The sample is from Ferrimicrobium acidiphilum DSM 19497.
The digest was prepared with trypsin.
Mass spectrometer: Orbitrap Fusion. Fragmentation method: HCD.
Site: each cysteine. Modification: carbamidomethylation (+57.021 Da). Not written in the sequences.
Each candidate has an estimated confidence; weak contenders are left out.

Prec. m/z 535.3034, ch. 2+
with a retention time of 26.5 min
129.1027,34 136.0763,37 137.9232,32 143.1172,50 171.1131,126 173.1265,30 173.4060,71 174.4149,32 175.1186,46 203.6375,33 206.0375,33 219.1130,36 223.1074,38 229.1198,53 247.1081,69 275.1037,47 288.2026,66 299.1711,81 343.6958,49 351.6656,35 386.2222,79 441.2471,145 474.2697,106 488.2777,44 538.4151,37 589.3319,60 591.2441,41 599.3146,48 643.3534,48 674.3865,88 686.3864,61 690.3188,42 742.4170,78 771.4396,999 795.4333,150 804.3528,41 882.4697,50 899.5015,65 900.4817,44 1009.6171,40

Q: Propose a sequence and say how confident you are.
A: VAQPSIGELR - 0.99

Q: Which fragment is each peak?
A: a2 (143.1172); b2 (171.1131); y1 (175.1186); y2 (288.2026); b3 (299.1711); y7(2+) (386.2222); y8-18(2+) (441.2471); y4 (474.2697); y6 (674.3865); y7 (771.4396); y8-17 (882.4697); y8 (899.5015)

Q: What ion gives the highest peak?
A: Identity of m/z 771.4396: y7 - the last 7 residues (PSIGELR), charge 1+.

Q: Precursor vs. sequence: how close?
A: Against the calculated m/z of 535.3037, the error is -0.5 ppm.

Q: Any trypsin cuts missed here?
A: Zero missed sites.

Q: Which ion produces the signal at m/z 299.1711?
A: The peak at m/z 299.1711 belongs to b3, i.e. the first 3 residues (VAQ), charge 1+.